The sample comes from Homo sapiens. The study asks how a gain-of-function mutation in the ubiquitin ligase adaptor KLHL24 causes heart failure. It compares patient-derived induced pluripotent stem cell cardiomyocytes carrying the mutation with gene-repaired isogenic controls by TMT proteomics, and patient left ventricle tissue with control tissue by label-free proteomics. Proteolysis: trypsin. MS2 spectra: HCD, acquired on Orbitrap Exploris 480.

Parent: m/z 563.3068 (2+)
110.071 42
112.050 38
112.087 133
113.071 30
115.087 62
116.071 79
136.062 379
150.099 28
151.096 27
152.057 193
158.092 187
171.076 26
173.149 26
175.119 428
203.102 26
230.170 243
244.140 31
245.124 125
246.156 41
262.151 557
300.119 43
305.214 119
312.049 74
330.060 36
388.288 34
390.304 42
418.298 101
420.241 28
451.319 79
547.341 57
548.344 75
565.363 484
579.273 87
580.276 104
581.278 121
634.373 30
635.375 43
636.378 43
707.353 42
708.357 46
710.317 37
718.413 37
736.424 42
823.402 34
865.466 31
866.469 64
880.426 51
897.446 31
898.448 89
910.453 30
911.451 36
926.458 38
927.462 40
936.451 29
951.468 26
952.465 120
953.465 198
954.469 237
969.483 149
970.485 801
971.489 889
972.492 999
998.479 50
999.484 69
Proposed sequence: (+304.21)-LESTESR (prob. 98%)
Mods: a TMTpro tag on the N-terminus
Chemical formula: C40[13C]7H81N11[15N]2O18
Theoretical neutral mass: 1124.5998 Da
Error: -0.7 ppm
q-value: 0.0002
From protein: Prelamin-A/C (LMNA, P02545)
Protein positions: 421-427
Taxon: Homo sapiens
Order not shown by the fragments: T4-E5
Peak assignments: y2+ (262.151), y1+ (175.119), y1-NH3+ (158.092), immonium R-NH3 (112.087), y2-NH3+ (245.124), cleaved tag (305.214), b1+ (418.298), y5+ (579.273), b2+ (547.341), a1+ (390.304), y2-H2O+ (244.140), b3+ (634.373)